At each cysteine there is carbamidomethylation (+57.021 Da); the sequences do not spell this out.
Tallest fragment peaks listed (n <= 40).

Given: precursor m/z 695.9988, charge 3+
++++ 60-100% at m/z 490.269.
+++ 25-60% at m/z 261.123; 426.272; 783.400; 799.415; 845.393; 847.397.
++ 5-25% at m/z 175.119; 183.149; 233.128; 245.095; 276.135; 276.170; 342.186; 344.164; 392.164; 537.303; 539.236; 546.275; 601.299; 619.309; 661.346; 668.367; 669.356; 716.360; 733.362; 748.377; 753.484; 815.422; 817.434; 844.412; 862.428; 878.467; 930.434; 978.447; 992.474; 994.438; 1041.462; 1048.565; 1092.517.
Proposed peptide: MPIFGLGTFQM(ox)NNEPM(ox)VK
Conf.: very likely, 90%
PTMs: oxidation on M11 and oxidation on M16
Chemical formula: C92H144N22O27S3
Calculated monoisotopic mass: 2084.9733 Da
Mass error: +0.6 ppm
Share of listed intensity explained: 49%
Bonds covered: 8 of 17
Precursor neutral mass: 2084.975 Da
Peak labels: 490.269 is y4, 619.309 is y5, 733.362 is y6, 847.397 is y7, 994.438 is y8, 342.186 is b3, 546.275 is b5, 817.434 is b8, 426.272 is y4-CH4SO, 601.299 is y5-H2O, 669.356 is y6-CH4SO, 783.400 is y7-CH4SO, 930.434 is y8-CH4SO, 799.415 is b8-H2O, 344.164 is int. PM(ox)V

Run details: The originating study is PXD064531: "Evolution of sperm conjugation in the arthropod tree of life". The sample: organism: Cuerna striata; material: spermatostyles (pooled from several males); extract: SDS-PAGE gel slice, in-gel tryptic digest; fraction: gel slice 4. Proteolytic enzyme: trypsin. The instrument was Orbitrap Fusion Lumos.